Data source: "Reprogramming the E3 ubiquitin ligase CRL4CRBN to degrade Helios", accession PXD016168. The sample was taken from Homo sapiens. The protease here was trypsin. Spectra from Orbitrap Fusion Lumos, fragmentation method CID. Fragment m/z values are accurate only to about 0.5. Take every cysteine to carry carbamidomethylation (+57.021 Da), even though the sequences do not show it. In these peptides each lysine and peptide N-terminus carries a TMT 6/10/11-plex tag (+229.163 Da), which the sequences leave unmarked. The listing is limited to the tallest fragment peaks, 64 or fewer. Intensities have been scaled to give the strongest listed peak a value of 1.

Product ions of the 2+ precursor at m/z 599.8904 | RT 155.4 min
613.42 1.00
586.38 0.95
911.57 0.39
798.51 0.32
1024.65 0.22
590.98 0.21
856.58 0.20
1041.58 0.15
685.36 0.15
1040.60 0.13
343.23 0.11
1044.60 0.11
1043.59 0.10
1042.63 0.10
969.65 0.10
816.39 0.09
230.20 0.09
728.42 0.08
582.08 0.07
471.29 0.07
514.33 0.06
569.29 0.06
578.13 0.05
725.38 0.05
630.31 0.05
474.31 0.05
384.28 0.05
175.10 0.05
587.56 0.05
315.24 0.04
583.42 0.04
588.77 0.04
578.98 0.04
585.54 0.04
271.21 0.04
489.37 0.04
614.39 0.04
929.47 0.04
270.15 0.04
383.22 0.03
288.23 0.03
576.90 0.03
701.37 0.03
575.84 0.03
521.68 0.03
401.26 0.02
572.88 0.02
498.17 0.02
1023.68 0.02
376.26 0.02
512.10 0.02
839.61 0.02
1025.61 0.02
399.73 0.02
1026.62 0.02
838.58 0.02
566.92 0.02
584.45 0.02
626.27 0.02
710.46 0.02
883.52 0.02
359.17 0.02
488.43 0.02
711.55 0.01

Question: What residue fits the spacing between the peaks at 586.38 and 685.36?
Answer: gap=98.98; residue=valine (V); residue mass=99.07

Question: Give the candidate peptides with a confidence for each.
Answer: {"LQDVLLLR": 0.99}

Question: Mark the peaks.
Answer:
y1: 175.10
y2: 288.23
y3: 401.26
y4: 514.33
y5: 613.42
y6: 728.42
y7: 856.58
b1: 343.23
b2: 471.29
b3: 586.38
b4: 685.36
b5: 798.51
b6: 911.57
b7: 1024.65
y2-H2O: 270.15
y2-NH3: 271.21
y3-H2O: 383.22
y3-NH3: 384.28
y6-H2O: 710.46
b3-NH3: 569.29
a1: 315.24
p-H2O^2+: 590.98
b3 13C: 587.56
y5 13C: 614.39
b7 13C: 1025.61

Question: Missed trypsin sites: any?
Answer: Missed cleavages: none.

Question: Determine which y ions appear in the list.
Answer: y1, y2, y3, y4, y5, y6 and y7.

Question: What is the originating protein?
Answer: BEN domain-containing protein 5 (BEND5, Q7L4P6), residues 238 to 245.